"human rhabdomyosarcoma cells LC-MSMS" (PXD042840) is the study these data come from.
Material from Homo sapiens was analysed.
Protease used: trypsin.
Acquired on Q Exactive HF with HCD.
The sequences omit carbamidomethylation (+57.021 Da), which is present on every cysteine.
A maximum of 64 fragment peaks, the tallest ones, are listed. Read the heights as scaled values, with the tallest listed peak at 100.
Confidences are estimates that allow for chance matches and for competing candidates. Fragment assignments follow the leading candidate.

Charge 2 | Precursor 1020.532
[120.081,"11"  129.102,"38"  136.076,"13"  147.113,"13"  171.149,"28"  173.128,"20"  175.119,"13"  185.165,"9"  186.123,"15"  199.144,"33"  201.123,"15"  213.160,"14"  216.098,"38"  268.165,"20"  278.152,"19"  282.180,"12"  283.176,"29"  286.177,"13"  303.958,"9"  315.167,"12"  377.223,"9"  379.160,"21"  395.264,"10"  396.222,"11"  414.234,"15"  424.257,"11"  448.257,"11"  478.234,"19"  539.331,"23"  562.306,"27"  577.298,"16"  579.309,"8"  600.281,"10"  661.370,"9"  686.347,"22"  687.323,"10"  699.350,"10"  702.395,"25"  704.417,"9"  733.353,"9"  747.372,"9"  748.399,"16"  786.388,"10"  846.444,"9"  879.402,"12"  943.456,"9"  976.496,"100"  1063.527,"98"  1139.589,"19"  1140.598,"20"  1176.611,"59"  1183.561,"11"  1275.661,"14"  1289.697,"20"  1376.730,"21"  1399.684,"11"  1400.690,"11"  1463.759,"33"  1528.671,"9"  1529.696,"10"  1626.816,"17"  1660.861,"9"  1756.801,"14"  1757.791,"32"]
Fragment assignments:
129.102  y1-H2O
136.076  imm(Y)
147.113  y1
171.149  a2
173.128  int(SL-CO)
199.144  b2
201.123  int(SL)
216.098  int(SQ)
268.165  b3-H2O
278.152  y2
286.177  b3
315.167  int(VSQ)
377.223  y3
379.160  int(SQY)
396.222  b4-H2O
414.234  b4
448.257  y4
562.306  y5
577.298  b5
600.281  int(PMSVNA)
661.370  y6
733.353  b7-H2O
748.399  y7
846.444  b8-H2O
976.496  y9
1063.527  y10
1176.611  y11
1289.697  y12
1376.730  y13
1463.759  y14
1626.816  y15
Call: VVSQYSSLLSPMSVNAVMK [very strong, 99%]
Modified residues: none | Chemical formula: C89H150N22O28S2 | Calculated monoisotopic mass: 2039.0431 Da | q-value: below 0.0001 | Taxon: Homo sapiens | Neutral mass: 2039.049 Da | Residues the ladder does not order: P11-M12